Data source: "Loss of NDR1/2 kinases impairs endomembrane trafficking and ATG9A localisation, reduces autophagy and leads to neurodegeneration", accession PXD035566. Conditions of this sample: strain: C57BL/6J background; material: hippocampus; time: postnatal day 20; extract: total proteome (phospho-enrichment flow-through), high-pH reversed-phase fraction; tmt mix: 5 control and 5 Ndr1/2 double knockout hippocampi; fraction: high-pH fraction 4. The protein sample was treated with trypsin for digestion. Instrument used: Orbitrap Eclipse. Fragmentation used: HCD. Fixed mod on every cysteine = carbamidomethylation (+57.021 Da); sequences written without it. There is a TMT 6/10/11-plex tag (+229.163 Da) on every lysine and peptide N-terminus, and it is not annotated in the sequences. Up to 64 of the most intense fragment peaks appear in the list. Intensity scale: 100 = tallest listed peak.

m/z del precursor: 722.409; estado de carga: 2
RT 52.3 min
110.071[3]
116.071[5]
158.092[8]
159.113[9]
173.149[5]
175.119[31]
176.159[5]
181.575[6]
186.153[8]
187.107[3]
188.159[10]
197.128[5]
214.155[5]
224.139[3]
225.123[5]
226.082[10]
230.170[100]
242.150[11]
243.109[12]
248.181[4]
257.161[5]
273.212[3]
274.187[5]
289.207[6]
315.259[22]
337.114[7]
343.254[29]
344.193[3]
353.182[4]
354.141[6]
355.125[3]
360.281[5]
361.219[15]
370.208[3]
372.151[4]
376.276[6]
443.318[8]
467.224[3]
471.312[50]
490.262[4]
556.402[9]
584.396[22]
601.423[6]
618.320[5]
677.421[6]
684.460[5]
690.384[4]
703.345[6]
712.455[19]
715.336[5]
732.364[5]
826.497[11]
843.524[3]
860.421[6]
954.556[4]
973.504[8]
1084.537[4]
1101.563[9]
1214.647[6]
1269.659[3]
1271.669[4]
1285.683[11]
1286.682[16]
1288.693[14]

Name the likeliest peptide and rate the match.
1. LQLQNQESVR (almost certain, 99%)

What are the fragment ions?
y1: 175.12
y2: 274.19
y3: 361.22
y4: 490.26
y5: 618.32
y6: 732.36
y7: 860.42
y8: 973.50
y9: 1101.56
b1: 343.25
b2: 471.31
b3: 584.40
b4: 712.46
b5: 826.50
b6: 954.56
y1-NH3: 158.09
y2-NH3: 257.16
y3-NH3: 344.19
y6-NH3: 715.34
y9-NH3: 1084.54
a1: 315.26
a2: 443.32
a3: 556.40
a4: 684.46
int SV-CO: 159.11
int SV: 187.11
int QL-CO: 214.16
int QL: 242.15
int QN: 243.11
int NQE-H2O: 354.14
int QLQ: 370.21
int NQE: 372.15
intact tag: 230.17

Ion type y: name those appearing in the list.
y1, y2, y3, y4, y5, y6, y7, y8 and y9.